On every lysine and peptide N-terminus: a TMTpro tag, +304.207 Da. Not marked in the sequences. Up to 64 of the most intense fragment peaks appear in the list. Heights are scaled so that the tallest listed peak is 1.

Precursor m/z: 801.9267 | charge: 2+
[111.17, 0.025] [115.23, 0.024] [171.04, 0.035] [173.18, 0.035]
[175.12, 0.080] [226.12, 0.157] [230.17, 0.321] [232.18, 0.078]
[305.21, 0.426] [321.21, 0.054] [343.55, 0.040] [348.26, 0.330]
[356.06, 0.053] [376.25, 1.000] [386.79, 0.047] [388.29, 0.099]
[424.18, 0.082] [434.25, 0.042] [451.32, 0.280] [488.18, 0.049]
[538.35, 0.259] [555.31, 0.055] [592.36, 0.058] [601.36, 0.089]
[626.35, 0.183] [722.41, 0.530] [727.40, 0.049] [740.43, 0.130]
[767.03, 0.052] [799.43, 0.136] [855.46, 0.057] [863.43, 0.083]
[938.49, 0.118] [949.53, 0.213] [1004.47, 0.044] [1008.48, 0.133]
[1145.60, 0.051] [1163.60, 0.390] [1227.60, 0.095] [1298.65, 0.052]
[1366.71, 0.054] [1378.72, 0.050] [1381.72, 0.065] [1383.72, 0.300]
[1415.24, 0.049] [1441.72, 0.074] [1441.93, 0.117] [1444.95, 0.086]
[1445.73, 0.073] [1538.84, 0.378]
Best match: APQM[+15.9949]DW[+15.9949]SK
ID confidence: 90%
Mods: oxidation on M4 and oxidation on W6
Elemental formula: C58[13C]14H113N13[15N]4O21S
Theoretical neutral mass: 1601.8369 Da
Precursor mass error: +1.2 ppm
Bond coverage: 6 of 7
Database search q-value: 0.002
Residues whose order the peaks leave open: P2-Q3
Fragment matches:
[111.17, 0.025][n/a] [115.23, 0.024][n/a] [171.04, 0.035][n/a] [173.18, 0.035][n/a]
[175.12, 0.080][n/a] [226.12, 0.157][n/a] [230.17, 0.321][n/a] [232.18, 0.078][n/a]
[305.21, 0.426][tag ion] [321.21, 0.054][n/a] [343.55, 0.040][n/a] [348.26, 0.330][a1]
[356.06, 0.053][n/a] [376.25, 1.000][b1] [386.79, 0.047][n/a] [388.29, 0.099][n/a]
[424.18, 0.082][n/a] [434.25, 0.042][n/a] [451.32, 0.280][y1] [488.18, 0.049][int(PQM[+15.9949]D)]
[538.35, 0.259][y2] [555.31, 0.055][n/a] [592.36, 0.058][n/a] [601.36, 0.089][b3]
[626.35, 0.183][n/a] [722.41, 0.530][y3-H2O] [727.40, 0.049][n/a] [740.43, 0.130][y3]
[767.03, 0.052][n/a] [799.43, 0.136][b5-CH4SO] [855.46, 0.057][y4] [863.43, 0.083][b5]
[938.49, 0.118][y5-CH4SO] [949.53, 0.213][n/a] [1004.47, 0.044][n/a] [1008.48, 0.133][n/a]
[1145.60, 0.051][n/a] [1163.60, 0.390][y7-CH4SO] [1227.60, 0.095][y7] [1298.65, 0.052][n/a]
[1366.71, 0.054][n/a] [1378.72, 0.050][n/a] [1381.72, 0.065][n/a] [1383.72, 0.300][n/a]
[1415.24, 0.049][n/a] [1441.72, 0.074][n/a] [1441.93, 0.117][n/a] [1444.95, 0.086][n/a]
[1445.73, 0.073][n/a] [1538.84, 0.378][n/a]

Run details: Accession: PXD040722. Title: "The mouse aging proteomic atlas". This sample is of Mus musculus origin. Conditions of this sample: strain: C57BL/6J; genotype: wild type; mixed in run: ages 6, 15, 24 and 30 months. Enzyme used for proteolysis: trypsin. Acquired on Orbitrap Fusion Lumos.